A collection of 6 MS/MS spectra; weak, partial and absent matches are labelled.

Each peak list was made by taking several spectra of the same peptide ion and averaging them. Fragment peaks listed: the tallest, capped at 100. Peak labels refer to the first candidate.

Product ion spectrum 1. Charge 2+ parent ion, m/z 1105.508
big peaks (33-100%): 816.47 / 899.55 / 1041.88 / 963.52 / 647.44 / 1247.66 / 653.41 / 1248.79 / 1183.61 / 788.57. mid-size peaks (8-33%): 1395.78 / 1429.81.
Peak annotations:
816.47 b7
899.55 b16++
963.52 b8
647.44 y6
1247.66 y12
1248.79 y12 isotope
788.57 a7
Putative IDs: {"LM(ox)FHTAVM(ox)PDGM(ox)ALAYAVSH": "toss-up"}

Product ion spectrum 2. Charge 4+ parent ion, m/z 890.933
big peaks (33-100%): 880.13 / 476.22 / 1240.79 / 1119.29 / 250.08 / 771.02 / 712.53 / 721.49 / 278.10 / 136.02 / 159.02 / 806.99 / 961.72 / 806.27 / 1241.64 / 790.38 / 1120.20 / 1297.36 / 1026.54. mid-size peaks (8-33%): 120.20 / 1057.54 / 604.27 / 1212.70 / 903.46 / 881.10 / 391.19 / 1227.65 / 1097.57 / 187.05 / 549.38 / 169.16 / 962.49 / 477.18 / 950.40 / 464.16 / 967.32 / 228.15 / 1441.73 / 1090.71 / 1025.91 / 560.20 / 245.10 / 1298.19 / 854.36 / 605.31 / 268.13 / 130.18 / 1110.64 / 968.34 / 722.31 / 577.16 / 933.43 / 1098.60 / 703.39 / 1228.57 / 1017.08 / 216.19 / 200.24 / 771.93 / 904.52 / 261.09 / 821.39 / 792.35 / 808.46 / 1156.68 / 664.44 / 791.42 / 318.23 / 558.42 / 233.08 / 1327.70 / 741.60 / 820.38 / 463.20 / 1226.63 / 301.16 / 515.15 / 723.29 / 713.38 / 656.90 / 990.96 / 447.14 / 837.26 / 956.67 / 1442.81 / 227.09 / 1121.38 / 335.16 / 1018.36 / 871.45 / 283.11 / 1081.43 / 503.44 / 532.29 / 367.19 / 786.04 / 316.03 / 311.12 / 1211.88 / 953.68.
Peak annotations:
880.13 y16++
476.22 y4
1240.79 y22++
1119.29 y20++
250.08 a2
771.02 y14++
721.49 y13++
278.10 b2
136.02 imm Y
159.02 imm W
961.72 y17++
806.27 y15++
790.38 y7
1297.36 y23++
120.20 imm F
604.27 y5
903.46 y8
1097.57 y10
549.38 y10++
477.18 y4 isotope
950.40 b8-H2O
464.16 b4
1441.73 y13
1090.71 y19++
1025.91 y18++
560.20 b5-NH3
577.16 b5
1098.60 y10 isotope
703.39 y6
904.52 y8 isotope
664.44 y12++
791.42 y7 isotope
1327.70 y12
1226.63 y11
837.26 b7-H2O
1442.81 y13 isotope
335.16 b3
1081.43 b9
Putative IDs: {"NYGELYN(deam)ILGWGEEYFAVNTEGHLSVKPFGR": "likely", "NYGELYNILGWGEEYFAVN(deam)TEGHLSVKPFGR": "long shot"}
The fragments leave the site open.

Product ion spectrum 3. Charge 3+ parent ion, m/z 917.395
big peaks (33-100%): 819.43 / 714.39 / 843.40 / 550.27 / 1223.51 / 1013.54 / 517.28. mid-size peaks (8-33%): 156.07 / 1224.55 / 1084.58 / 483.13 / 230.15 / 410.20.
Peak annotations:
714.39 y7
843.40 y8
1223.51 b12
1013.54 y10
1084.58 y11
410.20 b8-H2O++
Putative IDs: {"M(ox)SSSSDPEADAEPTSASAAVEGADPAQR": "toss-up"}

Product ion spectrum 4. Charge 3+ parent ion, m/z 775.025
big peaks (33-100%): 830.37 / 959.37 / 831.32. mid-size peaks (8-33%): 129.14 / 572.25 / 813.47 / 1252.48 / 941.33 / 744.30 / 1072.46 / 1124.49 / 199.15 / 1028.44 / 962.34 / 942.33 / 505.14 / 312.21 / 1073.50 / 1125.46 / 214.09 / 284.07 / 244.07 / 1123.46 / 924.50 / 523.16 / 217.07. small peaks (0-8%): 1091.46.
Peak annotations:
830.37 y9
959.37 y10
831.32 y9 isotope
129.14 y1-H2O
572.25 y6
813.47 y9-NH3
941.33 y10-H2O
1072.46 y11
942.33 y10-H2O isotope
1073.50 y11 isotope
284.07 b3-H2O
Putative IDs: {"MGITPIM(ox)M(ox)SAGELESGNAGEPAK": "long shot", "M(ox)GITPIM(ox)MSAGELESGNAGEPAK": "long shot", "M(ox)GITPIMM(ox)SAGELESGNAGEPAK": "long shot"}
The fragments leave the site open.

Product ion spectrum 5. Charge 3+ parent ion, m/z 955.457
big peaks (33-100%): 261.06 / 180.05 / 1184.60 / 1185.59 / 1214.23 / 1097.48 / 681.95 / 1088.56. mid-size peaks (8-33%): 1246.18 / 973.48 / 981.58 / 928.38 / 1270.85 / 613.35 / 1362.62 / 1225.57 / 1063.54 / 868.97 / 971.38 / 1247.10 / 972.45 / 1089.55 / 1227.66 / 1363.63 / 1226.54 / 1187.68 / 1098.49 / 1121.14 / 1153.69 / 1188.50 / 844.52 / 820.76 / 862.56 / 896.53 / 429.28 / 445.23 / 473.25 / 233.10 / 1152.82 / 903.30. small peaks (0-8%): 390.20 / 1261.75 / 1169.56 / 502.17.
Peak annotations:
261.06 b2
681.95 y11++
1088.56 y9
1246.18 y21++
973.48 y8
981.58 y16++
613.35 y10++
1362.62 y11
1225.57 y10
868.97 y22+++
1089.55 y9 isotope
1363.63 y11 isotope
1226.54 y10 isotope
1187.68 y20-H2O++
844.52 y7
820.76 b14++
862.56 y14++
445.23 a4
473.25 b4
233.10 a2
1152.82 y19++
903.30 b8
Putative IDs: {"LM(ox)IVSDLDHTM(ox)VDHHDEENLSLLR": "very likely"}
Mods: oxidation on M2 and oxidation on M11
Chemical formula: C120H194N34O43S2
Bond coverage: 11 of 23
Protein's organism: Zea mays

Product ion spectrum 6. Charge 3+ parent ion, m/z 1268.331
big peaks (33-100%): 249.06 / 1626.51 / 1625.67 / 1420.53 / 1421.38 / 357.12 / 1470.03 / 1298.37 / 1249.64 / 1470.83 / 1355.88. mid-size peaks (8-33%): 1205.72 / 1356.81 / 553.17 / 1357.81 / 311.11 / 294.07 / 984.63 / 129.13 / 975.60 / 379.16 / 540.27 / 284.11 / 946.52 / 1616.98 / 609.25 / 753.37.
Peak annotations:
249.06 a2
1625.67 y30++
1420.53 y26++
357.12 y3
1470.03 y27++ or b26-H2O++
1298.37 y24++
1249.64 y23++
1205.72 y22++
553.17 b4
294.07 y5++
984.63 y18++
129.13 y1-H2O
946.52 b8-NH3
1616.98 y30-H2O++
Putative IDs: {"LYFEPLTVEDVSN(deam)VLDLERPDGIIVQFGGQTPLK": "very likely"}
Mods: deamidation on N13
Chemical formula: C174H272N40O55
Bond coverage: 8 of 33

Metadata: Species: Zea mays. Fragmentation used: HCD. MS2 resolution: low (0.5 m/z tolerance).